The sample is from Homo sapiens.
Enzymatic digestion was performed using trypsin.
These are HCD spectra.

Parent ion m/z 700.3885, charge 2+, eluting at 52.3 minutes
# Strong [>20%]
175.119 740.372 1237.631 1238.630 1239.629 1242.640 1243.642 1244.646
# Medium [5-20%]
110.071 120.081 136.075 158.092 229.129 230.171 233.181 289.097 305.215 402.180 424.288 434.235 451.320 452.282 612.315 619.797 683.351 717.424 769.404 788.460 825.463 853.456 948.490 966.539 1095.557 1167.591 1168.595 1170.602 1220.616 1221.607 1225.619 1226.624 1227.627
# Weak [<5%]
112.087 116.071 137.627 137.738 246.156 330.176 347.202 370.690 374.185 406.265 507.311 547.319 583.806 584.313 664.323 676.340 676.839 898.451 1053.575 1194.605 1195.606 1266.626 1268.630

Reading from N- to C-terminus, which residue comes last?
Arginine (R)

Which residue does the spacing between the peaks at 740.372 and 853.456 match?
Delta = 113.084; match: leucine or isoleucine (L/I) (residue mass 113.084).

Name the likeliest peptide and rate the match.
(+304.21)-FC(+57.02)AGILSTAR
Posterior probability: 0.99

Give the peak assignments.
112.087 immonium R-17; 120.081 immonium F; 158.092 y1-17; 175.119 y1; 229.129 y2-17; 246.156 y2; 289.097 int C(+57.02)AG; 305.215 intact tag; 330.176 y3-17; 347.202 y3; 402.180 int C(+57.02)AGI; 424.288 a1; 434.235 y4; 452.282 b1; 547.319 y5; 584.313 a2; 612.315 b2; 683.351 b3; 717.424 y7; 740.372 b4; 788.460 y8; 825.463 a5; 853.456 b5; 948.490 y9; 966.539 b6; 1053.575 b7